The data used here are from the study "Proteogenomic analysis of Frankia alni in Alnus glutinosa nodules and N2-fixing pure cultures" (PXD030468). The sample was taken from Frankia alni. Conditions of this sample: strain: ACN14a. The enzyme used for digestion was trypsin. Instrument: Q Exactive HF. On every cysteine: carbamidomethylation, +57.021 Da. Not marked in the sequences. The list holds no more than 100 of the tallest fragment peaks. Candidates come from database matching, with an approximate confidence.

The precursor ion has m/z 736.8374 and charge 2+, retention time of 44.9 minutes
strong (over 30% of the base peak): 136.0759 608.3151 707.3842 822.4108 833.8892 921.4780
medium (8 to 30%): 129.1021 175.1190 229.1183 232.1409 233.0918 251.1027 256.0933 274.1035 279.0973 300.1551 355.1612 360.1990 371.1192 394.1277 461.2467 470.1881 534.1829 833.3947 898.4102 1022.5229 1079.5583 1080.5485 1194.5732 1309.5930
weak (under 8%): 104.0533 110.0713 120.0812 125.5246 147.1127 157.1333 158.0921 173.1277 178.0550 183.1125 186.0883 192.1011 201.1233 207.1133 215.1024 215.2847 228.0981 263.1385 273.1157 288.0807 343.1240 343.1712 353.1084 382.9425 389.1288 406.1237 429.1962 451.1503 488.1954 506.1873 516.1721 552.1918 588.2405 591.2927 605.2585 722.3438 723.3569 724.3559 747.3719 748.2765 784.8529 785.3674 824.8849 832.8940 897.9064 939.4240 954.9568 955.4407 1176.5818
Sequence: YDDGTVDVFTQGR - firm, 99%
Calculated monoisotopic mass: 1471.6579 Da | Bond coverage: 12 of 12 | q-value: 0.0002 | From protein: Proteasome-associated ATPase (arc, Q0RLU1) | Position in protein: 118-130 | Neutral mass: 1471.660 Da | Residues the ladder does not order: none
Ion assignments: {"y(1)+": 175.1190, "y(2)+": 232.1409, "y(3)+": 360.1990, "y(4)+": 461.2467, "y(5)+": 608.3151, "y(6)+": 707.3842, "y(7)+": 822.4108, "y(8)+": 921.4780, "y(9)+": 1022.5229, "y(11)+": 1194.5732, "y(12)+": 1309.5930, "b(2)+": 279.0973, "b(3)+": 394.1277, "b(4)+": 451.1503, "b(5)+": 552.1918, "y(1)-NH3+": 158.0921, "y(3)-NH3+": 343.1712, "y(5)-NH3+": 591.2927, "b(5)-H2O+": 534.1829, "b(7)-H2O+": 748.2765, "a(2)+": 251.1027, "int TV-CO": 173.1277, "int TV-H2O": 183.1125, "int QG": 186.0883, "int TV": 201.1233, "int VD": 215.1024, "int DGT-H2O": 256.0933, "int DGT": 274.1035, "int DDG": 288.0807, "int DDGT": 389.1288, "imm F": 120.0812, "imm Y": 136.0759}